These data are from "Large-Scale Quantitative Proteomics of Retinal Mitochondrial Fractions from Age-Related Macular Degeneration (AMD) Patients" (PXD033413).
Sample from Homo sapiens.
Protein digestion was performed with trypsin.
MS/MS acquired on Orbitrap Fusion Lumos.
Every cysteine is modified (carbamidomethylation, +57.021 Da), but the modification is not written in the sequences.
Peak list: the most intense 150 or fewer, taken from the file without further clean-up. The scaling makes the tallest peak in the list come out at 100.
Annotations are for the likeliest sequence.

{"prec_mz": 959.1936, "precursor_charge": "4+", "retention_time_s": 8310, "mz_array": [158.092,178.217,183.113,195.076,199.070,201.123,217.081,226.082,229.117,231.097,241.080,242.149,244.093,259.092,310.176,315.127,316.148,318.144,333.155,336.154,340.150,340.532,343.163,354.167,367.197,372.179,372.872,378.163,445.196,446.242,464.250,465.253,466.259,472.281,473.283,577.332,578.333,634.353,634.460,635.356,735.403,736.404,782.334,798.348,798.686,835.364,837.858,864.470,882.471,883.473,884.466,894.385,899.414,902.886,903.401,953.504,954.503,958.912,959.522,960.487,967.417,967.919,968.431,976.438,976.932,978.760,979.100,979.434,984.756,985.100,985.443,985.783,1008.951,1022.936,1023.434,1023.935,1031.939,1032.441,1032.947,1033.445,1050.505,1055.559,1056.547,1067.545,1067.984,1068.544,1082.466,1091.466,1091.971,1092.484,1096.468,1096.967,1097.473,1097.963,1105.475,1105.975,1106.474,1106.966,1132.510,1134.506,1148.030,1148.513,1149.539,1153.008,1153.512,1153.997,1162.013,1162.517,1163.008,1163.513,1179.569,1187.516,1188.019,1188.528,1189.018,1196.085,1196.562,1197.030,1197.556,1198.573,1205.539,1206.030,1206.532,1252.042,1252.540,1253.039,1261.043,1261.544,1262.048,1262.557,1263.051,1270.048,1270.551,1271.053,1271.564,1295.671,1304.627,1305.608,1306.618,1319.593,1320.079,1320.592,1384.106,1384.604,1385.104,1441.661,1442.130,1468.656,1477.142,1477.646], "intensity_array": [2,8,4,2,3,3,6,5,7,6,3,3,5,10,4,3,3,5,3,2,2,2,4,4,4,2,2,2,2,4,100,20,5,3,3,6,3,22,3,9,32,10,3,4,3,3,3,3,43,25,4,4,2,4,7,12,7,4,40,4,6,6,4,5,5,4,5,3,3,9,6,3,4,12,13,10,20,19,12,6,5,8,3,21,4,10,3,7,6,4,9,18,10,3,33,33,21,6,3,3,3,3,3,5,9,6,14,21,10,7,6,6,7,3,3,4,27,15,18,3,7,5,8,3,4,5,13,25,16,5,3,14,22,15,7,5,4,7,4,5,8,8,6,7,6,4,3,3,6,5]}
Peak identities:
* 183.113 = internal IS-H2O
* 199.070 = internal SE-H2O
* 201.123 = internal IS
* 217.081 = internal SE
* 229.117 = internal EV
* 231.097 = a2
* 241.080 = b2-H2O
* 242.149 = internal LQ
* 244.093 = internal QD
* 259.092 = b2
* 310.176 = y2
* 315.127 = internal ENA
* 316.148 = internal SEV
* 318.144 = internal PGY
* 333.155 = internal NAF
* 343.163 = internal VEN
* 354.167 = b3-H2O
* 367.197 = y3
* 372.179 = b3
* 446.242 = y4-H2O
* 464.250 = y4
* 465.253 = y4 iso1
* 466.259 = y4 iso2
* 577.332 = y5
* 578.333 = y5 iso1
* 634.353 = y6
* 635.356 = y6 iso1
* 735.403 = y7
* 736.404 = y7 iso1
* 864.470 = y8-H2O
* 882.471 = y8
* 883.473 = y8 iso1
* 894.385 = b15-NH3^2
* 902.886 = b15^2
* 953.504 = y9
* 954.503 = y9 iso1
* 967.417 = b16^2
* 967.919 = b16^2 iso1
* 984.756 = b25^3
* 1022.936 = b17-H2O^2
* 1023.434 = b17-H2O^2 iso1
* 1023.935 = b17-H2O^2 iso2
* 1031.939 = b17^2
* 1032.441 = b17^2 iso1
* 1032.947 = b17^2 iso2
* 1033.445 = b17^2 iso3
* 1067.545 = y10
* 1068.544 = y10 iso1
* 1096.468 = b18-H2O^2
* 1096.967 = b18-NH3^2
* 1097.473 = b18-NH3^2 iso1
* 1105.475 = b18^2
* 1105.975 = b18^2 iso1
* 1106.474 = b18^2 iso2
* 1106.966 = b18^2 iso3
* 1153.008 = b19-H2O^2
* 1153.512 = b19-NH3^2
* 1162.013 = b19^2
* 1162.517 = b19^2 iso1
* 1163.008 = b19^2 iso2
* 1163.513 = b19^2 iso3
* 1179.569 = y11-NH3
* 1196.085 = y21-H2O^2
* 1196.562 = y21-NH3^2
* 1197.030 = b20-NH3^2
* 1205.539 = b20^2
* 1261.043 = b21-H2O^2
* 1261.544 = b21-NH3^2
* 1262.048 = b21-NH3^2 iso1
* 1262.557 = b21-NH3^2 iso2
* 1263.051 = b21-NH3^2 iso3
* 1270.048 = b21^2
* 1270.551 = b21^2 iso1
* 1271.053 = b21^2 iso2
* 1271.564 = b21^2 iso3
* 1295.671 = y12
* 1319.593 = b22^2
* 1384.106 = b23^2
* 1384.604 = b23^2 iso1
* 1385.104 = b23^2 iso2
ID: EELQDSSSFHHQHLEEEFISEVENAFTGLPGYK, 0.99
Modifications: none | Theoretical neutral mass: 3832.7493 Da | Error: -1.0 ppm | Matched intensity: 73% | Protein match: Interphotoreceptor matrix proteoglycan 2 (IMPG2, Q9BZV3) | Position in protein: 256-288 | Species: Homo sapiens